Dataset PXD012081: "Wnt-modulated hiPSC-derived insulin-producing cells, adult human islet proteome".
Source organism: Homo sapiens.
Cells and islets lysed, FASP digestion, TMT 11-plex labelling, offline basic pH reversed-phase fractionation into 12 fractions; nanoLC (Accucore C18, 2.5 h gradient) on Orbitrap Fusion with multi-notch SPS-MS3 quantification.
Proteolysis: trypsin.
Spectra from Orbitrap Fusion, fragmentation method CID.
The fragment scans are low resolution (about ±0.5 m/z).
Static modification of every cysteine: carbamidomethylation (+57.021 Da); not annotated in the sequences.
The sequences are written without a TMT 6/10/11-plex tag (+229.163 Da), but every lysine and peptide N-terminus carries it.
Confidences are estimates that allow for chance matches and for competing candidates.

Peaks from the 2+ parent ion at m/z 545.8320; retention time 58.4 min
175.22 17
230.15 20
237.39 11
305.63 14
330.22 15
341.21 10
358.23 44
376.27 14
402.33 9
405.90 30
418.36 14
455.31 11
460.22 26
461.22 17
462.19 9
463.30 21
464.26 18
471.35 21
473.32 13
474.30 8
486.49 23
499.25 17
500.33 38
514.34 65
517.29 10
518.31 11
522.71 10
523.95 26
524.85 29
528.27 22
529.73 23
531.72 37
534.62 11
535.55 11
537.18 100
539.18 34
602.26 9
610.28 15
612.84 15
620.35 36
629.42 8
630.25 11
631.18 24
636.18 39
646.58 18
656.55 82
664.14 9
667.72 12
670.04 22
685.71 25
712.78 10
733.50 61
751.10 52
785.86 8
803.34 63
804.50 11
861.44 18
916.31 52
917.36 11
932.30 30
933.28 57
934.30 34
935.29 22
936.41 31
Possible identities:
#1 QIGQFLR	firm, 99%
Modifications: only the fixed ones; Mass error: -0.3 ppm; Intensity explained: 32%; Bonds covered: 6 of 6; Protein's organism: Homo sapiens
Fragment assignments: 537.18 (prec-H2O++), 656.55 (b4+), 803.34 (b5+), 733.50 (y6+), 358.23 (b1+), 500.33 (a3+), 620.35 (y5+), 528.27 (b3+), 471.35 (b2+), 175.22 (y1+), 330.22 (a1+), 804.50 (b5+ iso1)